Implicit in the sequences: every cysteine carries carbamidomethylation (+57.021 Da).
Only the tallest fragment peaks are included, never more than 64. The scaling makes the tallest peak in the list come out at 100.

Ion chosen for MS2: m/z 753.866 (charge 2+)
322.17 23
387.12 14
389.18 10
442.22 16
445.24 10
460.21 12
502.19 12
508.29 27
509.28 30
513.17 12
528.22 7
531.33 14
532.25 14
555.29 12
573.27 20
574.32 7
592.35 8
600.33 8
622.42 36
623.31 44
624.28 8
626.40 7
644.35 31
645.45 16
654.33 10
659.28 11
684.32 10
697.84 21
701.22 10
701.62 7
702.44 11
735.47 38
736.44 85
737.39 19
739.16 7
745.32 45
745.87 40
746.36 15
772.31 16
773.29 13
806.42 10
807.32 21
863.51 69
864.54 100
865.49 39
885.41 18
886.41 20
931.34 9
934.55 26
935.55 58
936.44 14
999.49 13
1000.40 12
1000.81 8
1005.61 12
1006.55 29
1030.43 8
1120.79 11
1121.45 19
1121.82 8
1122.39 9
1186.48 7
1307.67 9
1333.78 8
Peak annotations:
m/z 322.17: y2 +FR
m/z 508.29: y3 +W
m/z 622.42: y4 +N
m/z 735.47: y5 +L
m/z 806.42: y6 +A
m/z 863.51: y7 +G
m/z 934.55: y8 +A
m/z 1005.61: y9 +A
m/z 387.12: b4
m/z 502.19: b5 +D
m/z 573.27: b6 +A
m/z 644.35: b7 +A
m/z 701.22: b8 +G
m/z 772.31: b9 +A
m/z 885.41: b10 +L
m/z 999.49: b11 +N
m/z 555.29: b6-H2O
m/z 626.40: b7-H2O
m/z 745.32: precursor-H2O²⁺
m/z 574.32: b6+i
m/z 645.45: b7+i
Putative peptide: ISGEDAAGALNWFR
Conf.: 99%
Elemental formula: C67H99N19O21
Explained intensity: 36%
Backbone bonds with an ion: 9 of 13
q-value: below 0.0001
Taxon: Prymnesium parvum
Measured neutral mass: 1505.717 Da
Order not shown by the fragments: I1-E4, F13-R14

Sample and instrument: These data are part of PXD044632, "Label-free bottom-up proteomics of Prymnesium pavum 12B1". Organism: Prymnesium parvum. Digest: trypsin. Acquisition details: instrument Orbitrap Fusion, fragmentation CID. The fragment scans are low resolution (about ±0.5 m/z).